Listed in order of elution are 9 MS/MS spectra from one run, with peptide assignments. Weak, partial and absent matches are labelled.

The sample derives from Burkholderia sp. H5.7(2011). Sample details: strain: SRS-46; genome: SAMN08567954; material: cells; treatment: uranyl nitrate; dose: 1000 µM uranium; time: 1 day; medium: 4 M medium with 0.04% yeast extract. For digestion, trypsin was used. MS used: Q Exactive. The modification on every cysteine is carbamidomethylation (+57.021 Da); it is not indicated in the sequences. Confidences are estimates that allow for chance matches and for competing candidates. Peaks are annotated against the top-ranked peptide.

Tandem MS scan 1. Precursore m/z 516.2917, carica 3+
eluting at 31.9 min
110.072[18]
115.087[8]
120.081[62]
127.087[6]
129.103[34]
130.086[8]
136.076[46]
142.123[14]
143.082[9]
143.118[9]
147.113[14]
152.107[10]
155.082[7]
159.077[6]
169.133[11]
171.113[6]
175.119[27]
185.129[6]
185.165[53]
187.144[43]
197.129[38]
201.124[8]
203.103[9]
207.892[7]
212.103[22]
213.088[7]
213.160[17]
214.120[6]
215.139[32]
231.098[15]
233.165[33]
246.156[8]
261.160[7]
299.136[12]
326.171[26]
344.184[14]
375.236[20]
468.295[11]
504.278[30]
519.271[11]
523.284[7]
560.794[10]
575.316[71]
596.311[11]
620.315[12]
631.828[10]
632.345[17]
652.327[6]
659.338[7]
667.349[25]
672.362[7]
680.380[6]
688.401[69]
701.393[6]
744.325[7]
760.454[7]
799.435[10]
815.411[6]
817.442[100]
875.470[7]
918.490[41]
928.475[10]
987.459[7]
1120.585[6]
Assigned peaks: 175.119 (y1 +R), 519.271 (y4 +ALC), 760.454 (y6 +KL), 875.470 (y7 +D), 1120.585 (y10 +SSA), 560.794 (y10(2+)), 596.311 (y11(2+) +A), 631.828 (y12(2+) +A), 667.349 (y13(2+) +A), 213.160 (b2 +VI), 185.165 (a2)
Leading candidate: VIAAASSADKLALCR at M+1
Confidence: 98%

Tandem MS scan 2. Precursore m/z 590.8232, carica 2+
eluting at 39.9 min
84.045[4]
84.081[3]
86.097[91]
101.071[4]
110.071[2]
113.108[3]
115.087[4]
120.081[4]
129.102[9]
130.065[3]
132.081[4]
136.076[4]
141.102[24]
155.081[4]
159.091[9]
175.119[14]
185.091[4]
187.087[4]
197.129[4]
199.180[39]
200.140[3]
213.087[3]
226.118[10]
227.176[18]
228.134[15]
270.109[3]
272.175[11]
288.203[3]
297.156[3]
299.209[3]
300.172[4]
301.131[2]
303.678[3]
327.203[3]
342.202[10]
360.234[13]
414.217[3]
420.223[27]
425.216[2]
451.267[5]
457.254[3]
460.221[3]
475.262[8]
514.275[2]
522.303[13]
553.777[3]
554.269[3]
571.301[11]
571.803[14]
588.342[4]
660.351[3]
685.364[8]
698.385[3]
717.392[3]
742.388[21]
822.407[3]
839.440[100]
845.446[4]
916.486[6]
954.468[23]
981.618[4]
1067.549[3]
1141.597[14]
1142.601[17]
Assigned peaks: 288.203 (y2 +VR(+14.02)), 451.267 (y3 +Y), 522.303 (y4 +A), 685.364 (y5 +Y), 742.388 (y6 +G), 839.440 (y7 +P), 420.223 (y7(2+)), 954.468 (y8 +D), 1067.549 (y9 +L), 227.176 (b2 +IL), 342.202 (b3 +D), 822.407 (y7-NH3), 199.180 (a2), 155.081 (int(PG)), 185.091 (int(DP-CO)), 213.087 (int(DP)), 270.109 (int(DPG)), 86.097 (immonium L/I), 136.076 (immonium Y)
Leading candidate: ILDPGYAYVR(+14.02)
Confidence: 30%

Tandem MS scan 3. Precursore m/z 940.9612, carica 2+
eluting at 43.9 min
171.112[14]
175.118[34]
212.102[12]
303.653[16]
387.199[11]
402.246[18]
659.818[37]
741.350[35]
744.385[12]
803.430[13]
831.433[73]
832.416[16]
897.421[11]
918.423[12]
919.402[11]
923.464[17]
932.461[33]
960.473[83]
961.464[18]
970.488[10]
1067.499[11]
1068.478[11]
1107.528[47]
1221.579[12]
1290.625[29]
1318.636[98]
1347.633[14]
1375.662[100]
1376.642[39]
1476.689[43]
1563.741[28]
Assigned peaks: 175.118 (y1 +R), 402.246 (y3 +QV), 744.385 (y7), 831.433 (y8 +S), 960.473 (y9 +E), 1107.528 (y10 +F), 1221.579 (y11 +N), 1318.636 (y12 +P), 659.818 (y12(2+)), 1375.662 (y13 +G), 1476.689 (y14 +T), 1563.741 (y15 +S), 171.112 (b2 +IG), 387.199 (b4-H2O), 932.461 (p-NH3(2+)), 212.102 (int(PN))
Leading candidate: IGFSTGPNFESS(+27.99)GGIQVR
Confidence: 65%
Runners-up: IGFSTGPNFES(+27.99)SGGIQVR (prob. 20%)
These differ only in where the modification sits.

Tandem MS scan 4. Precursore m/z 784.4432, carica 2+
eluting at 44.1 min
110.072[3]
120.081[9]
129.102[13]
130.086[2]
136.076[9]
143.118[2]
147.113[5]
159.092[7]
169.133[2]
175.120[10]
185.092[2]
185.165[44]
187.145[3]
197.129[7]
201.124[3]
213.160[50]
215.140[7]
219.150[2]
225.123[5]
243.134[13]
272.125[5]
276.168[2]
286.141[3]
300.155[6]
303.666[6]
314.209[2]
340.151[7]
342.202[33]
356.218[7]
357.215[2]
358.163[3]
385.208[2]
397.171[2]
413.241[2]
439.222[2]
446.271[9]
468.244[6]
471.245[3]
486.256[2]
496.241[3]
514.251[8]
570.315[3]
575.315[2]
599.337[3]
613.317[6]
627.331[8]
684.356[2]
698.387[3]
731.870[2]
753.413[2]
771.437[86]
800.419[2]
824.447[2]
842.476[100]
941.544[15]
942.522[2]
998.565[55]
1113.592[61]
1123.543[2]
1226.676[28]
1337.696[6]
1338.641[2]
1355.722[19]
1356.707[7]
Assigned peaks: -
Leading candidate: unidentified

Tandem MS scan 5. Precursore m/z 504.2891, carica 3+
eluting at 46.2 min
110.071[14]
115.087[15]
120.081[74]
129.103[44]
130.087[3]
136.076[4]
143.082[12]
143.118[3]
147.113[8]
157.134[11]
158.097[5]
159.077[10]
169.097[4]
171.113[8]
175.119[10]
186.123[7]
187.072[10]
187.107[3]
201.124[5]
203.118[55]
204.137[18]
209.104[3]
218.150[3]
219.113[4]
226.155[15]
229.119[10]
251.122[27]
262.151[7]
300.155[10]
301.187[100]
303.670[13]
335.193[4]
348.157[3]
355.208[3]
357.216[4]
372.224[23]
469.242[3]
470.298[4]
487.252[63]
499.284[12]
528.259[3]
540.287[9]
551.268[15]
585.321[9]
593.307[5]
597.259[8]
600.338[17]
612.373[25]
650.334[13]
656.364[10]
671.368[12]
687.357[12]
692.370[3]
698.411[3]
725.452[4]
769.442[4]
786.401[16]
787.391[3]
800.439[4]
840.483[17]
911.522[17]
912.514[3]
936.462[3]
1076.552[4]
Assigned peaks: -
Leading candidate: no confident match

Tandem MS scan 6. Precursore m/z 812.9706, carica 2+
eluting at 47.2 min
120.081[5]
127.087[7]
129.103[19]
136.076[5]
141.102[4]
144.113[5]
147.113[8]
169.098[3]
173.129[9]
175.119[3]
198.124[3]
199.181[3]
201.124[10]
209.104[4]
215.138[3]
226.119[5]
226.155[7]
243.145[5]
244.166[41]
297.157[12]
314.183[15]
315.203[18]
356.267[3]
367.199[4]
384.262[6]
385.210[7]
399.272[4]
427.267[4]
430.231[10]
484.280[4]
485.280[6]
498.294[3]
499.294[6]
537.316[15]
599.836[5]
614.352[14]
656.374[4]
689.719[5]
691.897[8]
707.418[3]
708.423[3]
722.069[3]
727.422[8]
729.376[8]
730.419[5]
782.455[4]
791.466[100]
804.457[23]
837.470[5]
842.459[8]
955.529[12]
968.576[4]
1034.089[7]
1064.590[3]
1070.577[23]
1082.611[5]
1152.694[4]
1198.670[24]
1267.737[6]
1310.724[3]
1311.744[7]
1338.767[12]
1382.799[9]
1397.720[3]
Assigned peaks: 147.113 (y1 +K), 244.166 (y2 +P), 315.203 (y3 +A), 430.231 (y4 +D), 614.352 (y6 +AI), 729.376 (y7 +D), 842.459 (y8 +L), 955.529 (y9 +L), 1070.577 (y10 +D), 1198.670 (y11 +K), 599.836 (y11(2+)), 1311.744 (y12 +I), 656.374 (y12(2+)), 1382.799 (y13 +A), 691.897 (y13(2+)), 727.422 (y14(2+) +A), 243.145 (b2 +K(+43.01)A), 314.183 (b3 +A), 427.267 (b4 +I), 1082.611 (b10), 1310.724 (b12 +ID), 129.103 (y1-H2O), 226.155 (y2-H2O), 226.119 (b2-NH3), 297.157 (b3-NH3), 144.113 (a1), 399.272 (a4), 804.457 (p-NH3(2+)), 141.102 (int(AP-CO)), 169.098 (int(AP)), 384.262 (int(AAIK))
Leading candidate: K(+43.01)AAIKDLLDAIDAPK
Confidence: 90%

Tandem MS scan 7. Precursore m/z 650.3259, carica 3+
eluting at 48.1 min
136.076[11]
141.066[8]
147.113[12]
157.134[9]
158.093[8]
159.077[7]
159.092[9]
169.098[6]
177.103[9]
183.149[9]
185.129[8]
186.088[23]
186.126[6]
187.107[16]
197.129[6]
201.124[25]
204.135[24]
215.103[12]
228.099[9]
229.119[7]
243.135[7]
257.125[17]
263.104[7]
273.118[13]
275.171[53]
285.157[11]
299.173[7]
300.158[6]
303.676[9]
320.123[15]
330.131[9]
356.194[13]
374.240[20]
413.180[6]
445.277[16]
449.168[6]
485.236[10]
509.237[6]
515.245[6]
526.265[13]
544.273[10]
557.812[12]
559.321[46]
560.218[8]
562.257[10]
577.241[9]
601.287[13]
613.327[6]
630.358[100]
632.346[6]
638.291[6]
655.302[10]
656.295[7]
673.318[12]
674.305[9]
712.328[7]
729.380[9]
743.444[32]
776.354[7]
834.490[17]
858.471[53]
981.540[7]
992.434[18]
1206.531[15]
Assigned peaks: -
Leading candidate: not identified

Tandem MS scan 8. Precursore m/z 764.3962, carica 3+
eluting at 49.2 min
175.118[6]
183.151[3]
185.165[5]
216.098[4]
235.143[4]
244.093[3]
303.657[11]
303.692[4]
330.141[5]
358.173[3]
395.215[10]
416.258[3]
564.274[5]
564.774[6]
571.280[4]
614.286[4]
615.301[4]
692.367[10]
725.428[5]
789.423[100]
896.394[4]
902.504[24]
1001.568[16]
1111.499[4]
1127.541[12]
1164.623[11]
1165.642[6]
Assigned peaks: 175.118 (y1 +R), 416.258 (y3 +QL), 692.367 (y5 +FE), 789.423 (y6 +P), 395.215 (y6(2+)), 902.504 (y7 +I), 1001.568 (y8 +V), 1164.623 (y9 +Y), 216.098 (b2 +TN), 358.173 (b4 +AA), 571.280 (b6 +NV), 1127.541 (b11), 564.274 (b11(2+)), 244.093 (int(DQ)), 564.774 (b11(2+) isotope)
Leading candidate: TNAANVAK(+43.01)DQAYVIPFEQLR
Confidence: 35%

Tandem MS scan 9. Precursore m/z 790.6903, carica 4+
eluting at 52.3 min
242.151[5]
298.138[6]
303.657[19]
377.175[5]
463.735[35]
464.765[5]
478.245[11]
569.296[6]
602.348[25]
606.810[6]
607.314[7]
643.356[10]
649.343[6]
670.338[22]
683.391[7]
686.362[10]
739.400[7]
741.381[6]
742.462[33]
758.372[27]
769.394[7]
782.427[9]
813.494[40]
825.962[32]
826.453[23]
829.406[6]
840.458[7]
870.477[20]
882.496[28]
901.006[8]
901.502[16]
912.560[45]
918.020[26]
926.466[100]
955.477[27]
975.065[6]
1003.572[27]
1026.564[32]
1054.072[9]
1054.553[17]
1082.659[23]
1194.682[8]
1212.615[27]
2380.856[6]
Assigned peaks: 602.348 (y6), 739.400 (y7 +H), 1194.682 (y11), 741.381 (b7), 840.458 (b8 +V), 955.477 (b9 +D), 478.245 (b9(2+)), 1054.553 (b10 +V), 1212.615 (b12 +TG), 606.810 (b12(2+)), 569.296 (b11-H2O(2+)), 607.314 (b12(2+) isotope)
Leading candidate: VSTERAPVDVTGVALAQVAVDVLKHPTVASK at M+2
Confidence: 45%
Runners-up: VSTERAPVDVTGVALAQ(+0.98)VAVDVLKHPTVASK at M+1 (prob. 45%)
Either deamidation, or the instrument picked a heavier isotope.